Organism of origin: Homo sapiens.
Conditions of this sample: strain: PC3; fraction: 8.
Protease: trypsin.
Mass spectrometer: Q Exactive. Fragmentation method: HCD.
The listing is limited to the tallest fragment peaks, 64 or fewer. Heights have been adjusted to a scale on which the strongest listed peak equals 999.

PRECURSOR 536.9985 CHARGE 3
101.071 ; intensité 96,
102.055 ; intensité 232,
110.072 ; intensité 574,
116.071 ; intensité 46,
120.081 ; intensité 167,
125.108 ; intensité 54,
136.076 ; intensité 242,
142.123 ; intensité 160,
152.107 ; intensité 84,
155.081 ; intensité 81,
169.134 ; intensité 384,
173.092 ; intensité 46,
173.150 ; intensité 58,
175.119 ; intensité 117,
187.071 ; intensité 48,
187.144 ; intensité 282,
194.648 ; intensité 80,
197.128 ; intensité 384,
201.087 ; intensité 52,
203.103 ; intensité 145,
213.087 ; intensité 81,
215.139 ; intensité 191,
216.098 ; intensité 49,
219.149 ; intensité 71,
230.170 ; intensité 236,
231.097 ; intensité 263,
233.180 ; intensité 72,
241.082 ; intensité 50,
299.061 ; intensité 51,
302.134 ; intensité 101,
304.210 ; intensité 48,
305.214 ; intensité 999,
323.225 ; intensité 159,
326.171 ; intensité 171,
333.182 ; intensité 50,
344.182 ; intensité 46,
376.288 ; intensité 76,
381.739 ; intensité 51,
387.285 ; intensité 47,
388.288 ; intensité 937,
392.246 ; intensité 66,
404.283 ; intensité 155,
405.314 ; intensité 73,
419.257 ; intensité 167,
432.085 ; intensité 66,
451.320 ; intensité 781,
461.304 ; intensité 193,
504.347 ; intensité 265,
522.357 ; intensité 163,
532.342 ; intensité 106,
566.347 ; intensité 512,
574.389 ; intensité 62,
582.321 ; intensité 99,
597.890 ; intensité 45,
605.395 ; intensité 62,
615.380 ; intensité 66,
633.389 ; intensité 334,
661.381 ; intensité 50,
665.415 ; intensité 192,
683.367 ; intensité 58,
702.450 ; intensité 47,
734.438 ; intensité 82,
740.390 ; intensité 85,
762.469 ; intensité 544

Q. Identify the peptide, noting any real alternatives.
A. LTEAK(tmtpro)PVDK(tmtpro)
ID confidence: secure, 99%

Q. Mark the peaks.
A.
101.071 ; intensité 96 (n/a),
102.055 ; intensité 232 (imm. E),
110.072 ; intensité 574 (n/a),
116.071 ; intensité 46 (n/a),
120.081 ; intensité 167 (n/a),
125.108 ; intensité 54 (n/a),
136.076 ; intensité 242 (n/a),
142.123 ; intensité 160 (n/a),
152.107 ; intensité 84 (n/a),
155.081 ; intensité 81 (n/a),
169.134 ; intensité 384 (n/a),
173.092 ; intensité 46 (n/a),
173.150 ; intensité 58 (n/a),
175.119 ; intensité 117 (n/a),
187.071 ; intensité 48 (n/a),
187.144 ; intensité 282 (a2),
194.648 ; intensité 80 (n/a),
197.128 ; intensité 384 (b2-H2O),
201.087 ; intensité 52 (n/a),
203.103 ; intensité 145 (n/a),
213.087 ; intensité 81 (n/a),
215.139 ; intensité 191 (b2),
216.098 ; intensité 49 (n/a),
219.149 ; intensité 71 (n/a),
230.170 ; intensité 236 (n/a),
231.097 ; intensité 263 (n/a),
233.180 ; intensité 72 (n/a),
241.082 ; intensité 50 (n/a),
299.061 ; intensité 51 (n/a),
302.134 ; intensité 101 (internal TEA),
304.210 ; intensité 48 (n/a),
305.214 ; intensité 999 (tag ion),
323.225 ; intensité 159 (n/a),
326.171 ; intensité 171 (b3-H2O),
333.182 ; intensité 50 (n/a),
344.182 ; intensité 46 (b3),
376.288 ; intensité 76 (n/a),
381.739 ; intensité 51 (y4²⁺),
387.285 ; intensité 47 (n/a),
388.288 ; intensité 937 (n/a),
392.246 ; intensité 66 (n/a),
404.283 ; intensité 155 (n/a),
405.314 ; intensité 73 (n/a),
419.257 ; intensité 167 (n/a),
432.085 ; intensité 66 (n/a),
451.320 ; intensité 781 (y1),
461.304 ; intensité 193 (n/a),
504.347 ; intensité 265 (n/a),
522.357 ; intensité 163 (n/a),
532.342 ; intensité 106 (n/a),
566.347 ; intensité 512 (y2),
574.389 ; intensité 62 (n/a),
582.321 ; intensité 99 (n/a),
597.890 ; intensité 45 (y5²⁺),
605.395 ; intensité 62 (n/a),
615.380 ; intensité 66 (internal EAK(tmtpro)-H2O),
633.389 ; intensité 334 (internal EAK(tmtpro)),
661.381 ; intensité 50 (n/a),
665.415 ; intensité 192 (y3),
683.367 ; intensité 58 (n/a),
702.450 ; intensité 47 (n/a),
734.438 ; intensité 82 (internal TEAK(tmtpro)),
740.390 ; intensité 85 (n/a),
762.469 ; intensité 544 (y4)

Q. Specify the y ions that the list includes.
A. y1, y2, y3, y4 and y5.

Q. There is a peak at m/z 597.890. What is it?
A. m/z 597.890 represents y5²⁺, namely the last 5 residues (KPVDK), charge 2+.

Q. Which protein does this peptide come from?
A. Large ribosomal subunit protein bL12m (MRPL12, P52815), residues 134 to 142.